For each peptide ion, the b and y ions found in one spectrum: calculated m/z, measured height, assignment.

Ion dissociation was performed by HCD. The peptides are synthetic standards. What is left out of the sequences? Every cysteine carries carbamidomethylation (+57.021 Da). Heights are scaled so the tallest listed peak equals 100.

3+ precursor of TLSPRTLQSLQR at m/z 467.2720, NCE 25
215.139[9] "b2"
302.171[1] "b3"
503.294[3] "y4"
549.823[16] "y9++"
593.339[100] "y10++"
631.352[1] "y5"
649.881[6] "y11++"

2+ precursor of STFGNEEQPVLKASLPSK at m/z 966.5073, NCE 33
147.113[9] "y1"
189.087[5] "b2"
234.145[14] "y2"
331.198[100] "y3"
393.177[4] "b4"
444.282[12] "y4"
507.220[3] "b5"
520.329[2] "y10++"
531.314[11] "y5"
602.351[23] "y6"
636.262[8] "b6"
713.401[2] "y13++"
730.446[19] "y7"
765.305[6] "b7"
770.422[2] "y14++"
798.933[7] "y15++"
843.530[12] "y8"
872.467[8] "y16++"
893.364[6] "b8"
922.991[1] "y17++"
942.598[3] "y9"
1039.651[68] "y10"
1089.485[2] "b10"
1167.710[8] "y11"
1296.752[12] "y12"
1401.701[3] "b13"
1425.795[4] "y13"
1488.733[2] "b14"
1596.859[4] "y15"
1601.817[3] "b15"

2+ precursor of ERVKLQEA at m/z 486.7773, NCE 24
219.098[35] "y2"
286.151[15] "b2"
347.156[20] "y3"
377.732[46] "b6++"
422.256[87] "y7++"
442.253[100] "b7++"
460.240[13] "y4"
513.314[37] "b4"
626.398[50] "b5"
687.404[13] "y6"
754.457[93] "b6"

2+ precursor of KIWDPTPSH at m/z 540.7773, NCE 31
156.077[42] "y1"
242.186[15] "b2"
243.109[12] "y2"
340.162[100] "y3"
441.209[14] "y4"
538.262[84] "y5"
543.293[30] "b4"
653.289[13] "y6"
741.393[13] "b6"
839.368[45] "y7"
925.478[17] "b8"

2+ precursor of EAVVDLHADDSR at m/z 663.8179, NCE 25
175.119[5] "y1"
201.087[28] "b2"
262.151[100] "y2"
300.155[40] "b3"
399.224[7] "b4"
407.196[14] "y7++"
464.710[13] "y8++"
492.205[8] "y4"
514.251[54] "b5"
563.242[34] "y5"
563.778[45] "y10++"
599.297[7] "y11++"
700.301[55] "y6"
764.394[5] "b7"
813.385[24] "y7"
835.431[5] "b8"
928.412[63] "y8"
1027.480[44] "y9"
1065.485[52] "b10"

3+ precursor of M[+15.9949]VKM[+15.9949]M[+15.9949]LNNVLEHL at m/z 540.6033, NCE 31
132.102[44] "y1"
247.111[10] "b2"
261.624[13] "b4++"
269.161[97] "y2"
335.142[76] "b5++"
375.206[10] "b3"
398.203[39] "y3"
448.706[19] "b7++"
505.727[17] "b8++"
511.287[100] "y4"
522.241[26] "b4"
555.261[12] "b9++"
610.356[39] "y5"
669.277[33] "b5"
687.349[23] "y11++"
724.399[49] "y6"
782.361[12] "b6"
838.442[42] "y7"
896.404[10] "b7"

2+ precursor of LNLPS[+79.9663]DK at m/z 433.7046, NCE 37
147.113[43] "y1"
228.134[100] "b2"
262.140[24] "y2"
263.599[3] "y4++"
341.218[3] "b3"
429.138[2] "y3"
526.191[2] "y4"

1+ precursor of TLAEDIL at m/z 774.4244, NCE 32
132.102[2] "y1"
215.139[100] "b2"
245.186[14] "y2"
286.176[59] "b3"
415.219[22] "b4"
530.246[79] "b5"
643.330[6] "b6"

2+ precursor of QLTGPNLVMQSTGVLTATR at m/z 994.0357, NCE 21
175.119[18] "y1"
242.150[12] "b2"
276.167[15] "y2"
343.198[14] "b3"
347.204[32] "y3"
400.219[9] "b4"
448.251[32] "y4"
561.336[51] "y5"
717.425[31] "y7"
724.399[11] "b7"
794.430[27] "y15++"
818.473[20] "y8"
822.941[30] "y16++"
823.467[52] "b8"
873.464[95] "y17++"
905.505[49] "y9"
954.508[10] "b9"
1033.564[45] "y10"
1082.566[10] "b10"
1164.604[100] "y11"
1263.673[56] "y12"
1426.736[14] "b14"
1587.852[11] "y15"
1644.874[20] "y16"
1745.921[14] "y17"

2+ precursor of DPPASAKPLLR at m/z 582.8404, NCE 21
213.087[1] "b2"
476.801[4] "y9++"
525.327[100] "y10++"
952.594[2] "y9"

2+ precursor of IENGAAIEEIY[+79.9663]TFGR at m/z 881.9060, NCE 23
175.119[11] "y1"
232.140[11] "y2"
243.134[13] "b2"
357.177[6] "b3"
379.209[5] "y3"
480.257[17] "y4"
485.235[15] "b5"
556.273[21] "b6"
669.357[17] "b7"
703.821[4] "y12++"
723.286[38] "y5"
760.843[41] "y13++"
798.399[12] "b8"
836.370[27] "y6"
927.442[5] "b9"
965.413[25] "y7"
1040.526[5] "b10"
1094.455[100] "y8"
1207.539[68] "y9"
1278.577[68] "y10"
1349.614[13] "y11"
1406.635[16] "y12"

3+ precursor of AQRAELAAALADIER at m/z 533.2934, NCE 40
175.119[50] "y1"
200.103[3] "b2"
278.646[4] "b5++"
304.162[10] "y2"
335.188[10] "b6++"
356.204[7] "b3"
358.701[2] "y6++"
370.706[18] "b7++"
406.225[13] "b8++"
417.246[71] "y3"
427.241[7] "b4"
441.743[2] "b9++"
498.285[3] "b10++"
532.273[52] "y4"
556.284[36] "b5"
603.310[100] "y5"
669.368[26] "b6"
716.394[38] "y6"
740.405[39] "b7"
787.431[22] "y7"
811.442[34] "b8"
858.468[12] "y8"
882.479[34] "b9"
929.505[3] "y9"
995.563[1] "b10"